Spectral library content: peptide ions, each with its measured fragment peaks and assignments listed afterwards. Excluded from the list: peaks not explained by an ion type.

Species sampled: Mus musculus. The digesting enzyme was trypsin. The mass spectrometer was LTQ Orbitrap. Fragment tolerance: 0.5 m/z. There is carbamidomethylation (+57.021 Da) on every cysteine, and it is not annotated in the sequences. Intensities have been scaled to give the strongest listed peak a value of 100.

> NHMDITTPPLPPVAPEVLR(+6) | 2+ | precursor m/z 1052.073
```text
393.27/1 "y3"
498.18/4 "b4"
611.26/10 "b5"
612.36/3 "b5 M+1"
619.39/5 "y5"
620.35/1 "y5 M+1"
690.31/5 "y6"
694.28/4 "b6-H2O"
712.31/4 "b6"
795.24/23 "b7-H2O"
813.35/20 "b7"
814.42/6 "b7 M+1"
983.56/31 "y9"
984.65/10 "y9 M+1"
1103.39/4 "b10-NH3"
1120.46/14 "b10"
1121.45/5 "b10 M+1"
1193.84/3 "y11"
1194.81/2 "y11 M+1"
1290.79/100 "y12"
1291.75/45 "y12 M+1"
1391.76/13 "y13"
1392.92/5 "y13 M+1"
1484.69/4 "b14"
1485.60/3 "b14 M+1"
1492.88/11 "y14"
1493.85/6 "y14 M+1"
1605.86/2 "y15"
1606.85/2 "y15 M+1"
1852.11/2 "y17"
1852.98/2 "y17 M+1"
```
Reliability: firm, 99%